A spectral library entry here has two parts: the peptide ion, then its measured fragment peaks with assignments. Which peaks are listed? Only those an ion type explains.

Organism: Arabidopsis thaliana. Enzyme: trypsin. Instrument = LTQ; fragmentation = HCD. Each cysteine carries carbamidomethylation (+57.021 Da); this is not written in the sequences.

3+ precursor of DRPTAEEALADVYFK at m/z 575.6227
102.055 45 imm(E)
120.081 100 imm(F)
129.102 48 y1-H2O
130.086 27 y1-NH3
136.076 74 imm(Y)
147.113 58 y1
286.139 13 internal-ADV
294.181 37 y2
457.243 13 y3
541.273 19 b5
670.316 27 b6
671.332 30 y5
742.375 47 y6
799.357 38 b7
855.466 15 y7
870.395 36 b8
Posterior probability: 99%

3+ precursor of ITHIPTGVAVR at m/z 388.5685
110.072 15 imm(H)
158.092 7 y1-NH3
175.119 43 y1
187.144 15 a2
197.129 8 b2-H2O
215.139 12 b2
240.135 10 internal-TGV-H2O
257.161 19 y2-NH3
258.145 26 internal-TGV
274.187 12 y2
334.187 6 b3-H2O
345.225 49 y3
352.199 40 b3
444.293 8 y4
465.282 15 b4
501.315 25 y5
517.299 100 y10-NH3++
602.363 7 y6
681.404 8 y7-H2O
699.417 8 y7
Posterior probability: 99%

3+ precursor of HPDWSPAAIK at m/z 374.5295
110.071 45 imm(H)
129.102 70 y1-H2O
130.086 50 y1-NH3
147.113 100 y1
159.091 33 imm(W)
235.117 29 b2
240.134 42 internal-PAA
250.165 24 y5++
260.196 40 y2
331.237 12 y3
332.134 31 b3-H2O
353.219 9 internal-PAAI
402.270 16 y4
499.323 27 y5
Posterior probability: 98%